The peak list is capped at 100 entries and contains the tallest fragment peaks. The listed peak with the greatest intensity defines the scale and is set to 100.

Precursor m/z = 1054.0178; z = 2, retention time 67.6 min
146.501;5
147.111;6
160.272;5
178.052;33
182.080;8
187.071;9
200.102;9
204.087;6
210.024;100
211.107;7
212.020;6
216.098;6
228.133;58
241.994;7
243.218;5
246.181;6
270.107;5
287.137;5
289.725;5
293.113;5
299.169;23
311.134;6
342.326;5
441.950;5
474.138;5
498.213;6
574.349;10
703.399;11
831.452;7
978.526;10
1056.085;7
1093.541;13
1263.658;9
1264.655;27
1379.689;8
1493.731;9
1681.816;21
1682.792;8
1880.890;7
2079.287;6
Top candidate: VQAQSTNDGLDFQESQLVK
Probability: 0.99
Mods: none
Elemental formula: C89H143N25O34
Theoretical neutral mass: 2106.0229 Da
Mass error: -0.9 ppm
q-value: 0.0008
Precursor neutral mass: 2106.021 Da
Order not fixed by the main ion series: V1-Q2, Q4-D8, G9-L10, S15-L17
Fragment assignments: 147.111 is y1, 211.107 is b2-17, 228.133 is b2, 246.181 is y2, 299.169 is b3, 574.349 is y5, 703.399 is y6, 831.452 is y7, 978.526 is y8, 1093.541 is y9, 1263.658 is y11

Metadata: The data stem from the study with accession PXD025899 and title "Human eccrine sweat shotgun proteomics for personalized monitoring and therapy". The sample under study is from Homo sapiens. The sample: run type: pooled QC. The proteins were cleaved with trypsin. These are HCD spectra acquired on Q Exactive Plus.